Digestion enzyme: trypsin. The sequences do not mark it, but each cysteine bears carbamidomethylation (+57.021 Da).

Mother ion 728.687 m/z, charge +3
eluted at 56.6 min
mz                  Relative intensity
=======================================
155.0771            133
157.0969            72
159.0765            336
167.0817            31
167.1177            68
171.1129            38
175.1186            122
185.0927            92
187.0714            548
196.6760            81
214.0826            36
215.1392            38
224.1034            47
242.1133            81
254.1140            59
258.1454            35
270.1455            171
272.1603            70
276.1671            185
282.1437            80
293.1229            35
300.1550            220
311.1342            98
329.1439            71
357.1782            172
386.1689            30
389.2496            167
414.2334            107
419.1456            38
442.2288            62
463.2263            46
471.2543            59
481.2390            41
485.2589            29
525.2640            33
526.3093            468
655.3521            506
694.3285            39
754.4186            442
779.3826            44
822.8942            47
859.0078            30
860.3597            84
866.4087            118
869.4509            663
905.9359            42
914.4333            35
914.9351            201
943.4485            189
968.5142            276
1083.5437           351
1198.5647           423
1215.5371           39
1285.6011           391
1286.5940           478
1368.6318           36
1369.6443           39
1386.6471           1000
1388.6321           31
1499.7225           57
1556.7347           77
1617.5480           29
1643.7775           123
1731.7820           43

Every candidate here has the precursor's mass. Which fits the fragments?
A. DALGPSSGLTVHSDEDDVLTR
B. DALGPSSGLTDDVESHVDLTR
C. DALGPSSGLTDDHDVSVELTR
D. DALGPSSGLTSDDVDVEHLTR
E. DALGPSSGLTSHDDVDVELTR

Candidate D. A count of matched b and y ions gives 12 for A, 12 for B, 12 for C, 19 for D and 13 for E.

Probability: 0.99
Fragment annotation:
ion	m/z
y12	1386.6471
y7	869.4509
b2	187.0714
y5	655.3521
y11 M+1	1286.5940
y4	526.3093
y6	754.4186
y10	1198.5647
y11	1285.6011
y9	1083.5437
a2	159.0765
y8	968.5142
b3	300.1550
y2	276.1671
b4	357.1782
y3	389.2496
y15	1643.7775
y1	175.1186
internal PS	185.0927
internal GPS	242.1133
b3-H2O	282.1437
y14	1556.7347
internal PS-CO	157.0969
internal GPSS	329.1439
a3	272.1603
internal PSSGL	442.2288
y13	1499.7225
internal GPS-H2O	224.1034
y17-NH3++	905.9359
internal EHLT	481.2390
y12-H2O M+1	1369.6443
internal LT	215.1392
internal LG	171.1129
y12-H2O	1368.6318
y17++	914.4333
internal SGL	258.1454
internal PS-H2O	167.0817